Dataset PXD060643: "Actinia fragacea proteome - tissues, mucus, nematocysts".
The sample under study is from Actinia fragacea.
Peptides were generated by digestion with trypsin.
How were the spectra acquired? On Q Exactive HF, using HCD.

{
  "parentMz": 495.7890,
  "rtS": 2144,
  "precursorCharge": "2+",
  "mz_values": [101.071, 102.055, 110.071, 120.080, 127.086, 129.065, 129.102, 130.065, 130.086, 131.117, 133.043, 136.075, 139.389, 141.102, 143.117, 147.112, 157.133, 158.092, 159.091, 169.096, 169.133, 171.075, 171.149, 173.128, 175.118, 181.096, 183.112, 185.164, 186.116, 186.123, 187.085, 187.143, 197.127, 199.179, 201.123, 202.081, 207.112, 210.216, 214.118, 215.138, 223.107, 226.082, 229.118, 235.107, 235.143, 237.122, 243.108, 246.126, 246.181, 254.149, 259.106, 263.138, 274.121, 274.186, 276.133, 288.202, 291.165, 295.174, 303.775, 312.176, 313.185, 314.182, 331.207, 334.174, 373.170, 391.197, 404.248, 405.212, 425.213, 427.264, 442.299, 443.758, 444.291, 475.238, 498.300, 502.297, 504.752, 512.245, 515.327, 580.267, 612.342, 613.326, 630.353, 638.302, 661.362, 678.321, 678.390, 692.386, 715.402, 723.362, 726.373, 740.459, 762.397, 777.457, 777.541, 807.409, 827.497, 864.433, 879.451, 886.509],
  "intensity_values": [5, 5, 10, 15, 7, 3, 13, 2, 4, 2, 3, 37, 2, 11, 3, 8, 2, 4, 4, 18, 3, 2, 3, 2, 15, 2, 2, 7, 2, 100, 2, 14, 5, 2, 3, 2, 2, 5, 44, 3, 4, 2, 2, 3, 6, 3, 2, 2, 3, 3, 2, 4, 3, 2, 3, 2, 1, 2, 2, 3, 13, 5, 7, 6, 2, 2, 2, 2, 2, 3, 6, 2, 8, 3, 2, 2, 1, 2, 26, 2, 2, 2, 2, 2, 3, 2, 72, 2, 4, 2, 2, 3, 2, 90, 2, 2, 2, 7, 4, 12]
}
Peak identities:
175.118 y1
274.186 y2
331.207 y3
444.291 y4
515.327 y5
678.390 y6
777.457 y7
214.118 b2
313.185 b3
158.092 y1-NH3
314.182 y3-NH3
427.264 y4-NH3
498.300 y5-NH3
661.362 y6-NH3
295.174 b3-H2O
186.123 a2
207.112 internal YA-CO
235.107 internal YA
235.143 internal VY-CO
263.138 internal VY
334.174 internal VYA
405.212 internal YAIG
136.075 imm. Y
Assignment: NVVYAIGVR
Estimated confidence: 99%
PTMs: none
Theoretical neutral mass: 989.5658 Da
Precursor error: -2.4 ppm
Matched intensity: 61%
Bonds covered: 7 of 8
Protein match: Glutamyl aminopeptidase-like (LOC116299876, A0A6P8IDN8)
Protein positions: 834-842
Order not shown by the fragments: N1-V2